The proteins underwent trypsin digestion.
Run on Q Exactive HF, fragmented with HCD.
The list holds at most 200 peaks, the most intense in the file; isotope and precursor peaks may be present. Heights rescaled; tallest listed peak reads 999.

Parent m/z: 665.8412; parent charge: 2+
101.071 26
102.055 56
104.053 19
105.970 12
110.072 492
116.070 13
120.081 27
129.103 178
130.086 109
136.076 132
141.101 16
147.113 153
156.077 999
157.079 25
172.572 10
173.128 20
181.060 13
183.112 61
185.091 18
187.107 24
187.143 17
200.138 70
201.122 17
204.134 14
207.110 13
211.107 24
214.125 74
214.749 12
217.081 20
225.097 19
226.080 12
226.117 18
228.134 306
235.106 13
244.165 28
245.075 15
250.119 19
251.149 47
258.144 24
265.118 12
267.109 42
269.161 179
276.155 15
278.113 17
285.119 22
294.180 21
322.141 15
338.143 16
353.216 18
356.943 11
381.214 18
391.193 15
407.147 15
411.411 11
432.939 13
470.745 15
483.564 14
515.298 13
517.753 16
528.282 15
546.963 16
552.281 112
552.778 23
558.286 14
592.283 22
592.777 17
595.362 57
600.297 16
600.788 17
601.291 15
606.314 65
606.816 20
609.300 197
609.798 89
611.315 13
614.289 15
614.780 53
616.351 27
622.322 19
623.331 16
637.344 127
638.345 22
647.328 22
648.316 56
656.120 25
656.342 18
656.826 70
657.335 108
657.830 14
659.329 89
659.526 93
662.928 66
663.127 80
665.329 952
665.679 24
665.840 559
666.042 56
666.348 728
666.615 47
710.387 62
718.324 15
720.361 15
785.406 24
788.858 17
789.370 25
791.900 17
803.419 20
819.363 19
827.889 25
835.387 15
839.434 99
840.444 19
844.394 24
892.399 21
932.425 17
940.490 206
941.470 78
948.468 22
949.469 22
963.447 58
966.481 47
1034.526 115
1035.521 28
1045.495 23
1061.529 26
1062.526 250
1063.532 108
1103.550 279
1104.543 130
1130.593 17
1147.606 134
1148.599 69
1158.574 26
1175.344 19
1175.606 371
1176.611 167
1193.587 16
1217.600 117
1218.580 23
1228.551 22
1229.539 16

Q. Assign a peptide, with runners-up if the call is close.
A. {"INYTEDRAVLH": "firm, 99%"}

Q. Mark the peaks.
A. Imm-E = 102.055 | Imm-H = 110.072 | Imm-Y = 136.076 | y1 = 156.077 | y1 M+1 = 157.079 | a2 = 200.138 | b2-NH3 = 211.107 | internal-ED-CO = 217.081 | b2 = 228.134 | internal-ED = 245.075 | internal-NY-CO = 250.119 | y2-H2O = 251.149 | internal-YT = 265.118 | y2 = 269.161 | internal-NY = 278.113 | b3 = 391.193 | y8(2+) = 470.745 | y9(2+) = 552.281 | y9(2+) M+1 = 552.778 | y5 = 595.362 | y10-H2O(2+) = 600.297 | y10-NH3(2+) = 600.788 | y10-NH3(2+) M+1 = 601.291 | y10(2+) = 609.300 | y10(2+) M+1 = 609.798 | precursor-H2O(2+) = 656.826 | precursor-NH3(2+) = 657.335 | precursor(2+) = 665.840 | y6 = 710.387 | y7 = 839.434 | y7 M+1 = 840.444 | b7 = 892.399 | y8 = 940.490 | b8 = 963.447 | a9 = 1034.526 | a9 M+1 = 1035.521 | b9-NH3 = 1045.495 | b9 = 1062.526 | b9 M+1 = 1063.532 | y9 = 1103.550 | a10 = 1147.606 | a10 M+1 = 1148.599 | b10-NH3 = 1158.574 | b10 = 1175.606 | b10 M+1 = 1176.611 | y10 = 1217.600

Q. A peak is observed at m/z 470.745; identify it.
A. That peak, m/z 470.745, is y8(2+): the last 8 residues (TEDRAVLH), charge 2+.

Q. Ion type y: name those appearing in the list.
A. y1, y2, y5, y6, y7, y8, y9 and y10.

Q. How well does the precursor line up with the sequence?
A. Theory gives m/z 665.8411; the error is then +0.1 ppm.